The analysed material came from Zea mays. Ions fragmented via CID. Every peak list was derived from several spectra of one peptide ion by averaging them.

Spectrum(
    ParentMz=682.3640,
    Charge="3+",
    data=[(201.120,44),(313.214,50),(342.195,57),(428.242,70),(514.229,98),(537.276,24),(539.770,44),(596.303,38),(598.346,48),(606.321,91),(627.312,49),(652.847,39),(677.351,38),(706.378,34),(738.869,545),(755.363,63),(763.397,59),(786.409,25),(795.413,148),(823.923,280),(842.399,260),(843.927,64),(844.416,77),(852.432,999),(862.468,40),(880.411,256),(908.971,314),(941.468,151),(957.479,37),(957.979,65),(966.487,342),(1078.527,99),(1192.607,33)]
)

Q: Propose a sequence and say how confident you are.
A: IDIGGIN(+0.98)GLLHVSQISHDR
Confidence in the match: 0.99

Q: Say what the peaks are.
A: y4 514.229 | y5 627.312 | y6 755.363 | y7 842.399 | y8 941.468 | y9 1078.527 | y9(2+) 539.770 | y10(2+) 596.303 | y11(2+) 652.847 | y13(2+) 738.869 | y14(2+) 795.413 | y15(2+) 823.923 | y16(2+) 852.432 | y17(2+) 908.971 | y17(3+) 606.321 | y18(2+) 966.487 | b3 342.195 | y14-H2O(2+) 786.409 | y16-NH3(2+) 843.927 | y18-H2O(2+) 957.479 | y18-NH3(2+) 957.979 | a2 201.120 | internal VSQI 428.242 | y16-NH3(2+) 13C 844.416